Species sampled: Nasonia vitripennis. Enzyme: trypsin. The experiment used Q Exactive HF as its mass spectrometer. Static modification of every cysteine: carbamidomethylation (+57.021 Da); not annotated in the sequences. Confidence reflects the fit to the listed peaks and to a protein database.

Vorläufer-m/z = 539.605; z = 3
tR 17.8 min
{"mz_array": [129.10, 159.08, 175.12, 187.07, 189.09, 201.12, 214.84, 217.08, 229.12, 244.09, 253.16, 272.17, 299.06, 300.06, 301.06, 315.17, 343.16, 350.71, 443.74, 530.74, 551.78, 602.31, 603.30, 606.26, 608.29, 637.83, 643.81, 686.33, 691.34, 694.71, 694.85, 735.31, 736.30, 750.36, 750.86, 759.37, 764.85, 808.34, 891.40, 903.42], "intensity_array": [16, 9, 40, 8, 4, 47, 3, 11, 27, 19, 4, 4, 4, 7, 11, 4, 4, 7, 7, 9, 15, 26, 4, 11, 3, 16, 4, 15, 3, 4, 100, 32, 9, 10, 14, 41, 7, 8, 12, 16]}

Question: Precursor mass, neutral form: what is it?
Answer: Computed: 1615.793 Da. Method: (m/z − 1.00728) × 3.

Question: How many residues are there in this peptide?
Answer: Peptide length = 14 residues.

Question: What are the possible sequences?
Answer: VENATSEADRQQLR, probability 0.99

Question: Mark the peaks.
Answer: {"159.08": "internal AD-CO", "175.12": "y1", "187.07": "internal AD", "189.09": "internal TS", "201.12": "a2", "217.08": "internal SE", "229.12": "b2", "244.09": "internal EN", "315.17": "a3", "343.16": "b3", "350.71": "y5^2", "443.74": "y7^2", "551.78": "y9^2", "602.31": "y10^2", "637.83": "y11^2", "686.33": "y12-NH3^2", "694.85": "y12^2", "750.36": "y13-H2O^2", "750.86": "y13-NH3^2", "759.37": "y13^2"}

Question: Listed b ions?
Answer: b2 and b3.